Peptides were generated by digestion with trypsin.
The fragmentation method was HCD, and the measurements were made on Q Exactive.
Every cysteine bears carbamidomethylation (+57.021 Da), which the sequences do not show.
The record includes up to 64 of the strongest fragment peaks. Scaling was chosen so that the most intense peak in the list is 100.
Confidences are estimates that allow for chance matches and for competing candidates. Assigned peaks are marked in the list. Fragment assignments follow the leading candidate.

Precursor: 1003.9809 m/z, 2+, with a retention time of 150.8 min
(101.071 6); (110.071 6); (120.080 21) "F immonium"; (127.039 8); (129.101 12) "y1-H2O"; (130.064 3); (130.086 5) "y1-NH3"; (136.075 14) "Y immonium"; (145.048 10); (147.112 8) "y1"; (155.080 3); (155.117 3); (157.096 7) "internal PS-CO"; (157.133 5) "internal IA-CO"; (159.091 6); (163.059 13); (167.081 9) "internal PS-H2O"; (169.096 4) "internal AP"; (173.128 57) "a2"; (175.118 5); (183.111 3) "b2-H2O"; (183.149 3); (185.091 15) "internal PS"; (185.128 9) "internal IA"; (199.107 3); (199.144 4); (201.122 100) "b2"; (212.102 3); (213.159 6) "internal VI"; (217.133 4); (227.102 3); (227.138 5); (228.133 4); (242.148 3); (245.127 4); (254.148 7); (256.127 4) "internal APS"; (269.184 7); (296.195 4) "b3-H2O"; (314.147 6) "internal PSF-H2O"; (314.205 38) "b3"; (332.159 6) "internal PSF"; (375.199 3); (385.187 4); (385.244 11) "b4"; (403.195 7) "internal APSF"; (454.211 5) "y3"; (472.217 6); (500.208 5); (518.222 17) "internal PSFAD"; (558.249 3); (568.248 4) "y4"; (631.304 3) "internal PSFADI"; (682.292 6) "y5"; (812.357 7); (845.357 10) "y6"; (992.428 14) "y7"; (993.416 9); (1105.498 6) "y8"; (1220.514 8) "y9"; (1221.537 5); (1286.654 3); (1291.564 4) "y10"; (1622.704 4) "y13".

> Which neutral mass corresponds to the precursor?
The value is 2005.947 Da, the product of (m/z − 1.00728) and 2.

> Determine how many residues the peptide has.
Length: 17 residues.

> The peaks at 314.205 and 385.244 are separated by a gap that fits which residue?
With a residue mass of 71.037, alanine (A) matches the gap of 71.039.

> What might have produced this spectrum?
TVIAPSFADIFYNNCFK (99%)

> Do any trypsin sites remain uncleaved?
There are none.

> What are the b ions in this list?
b2, b3 and b4.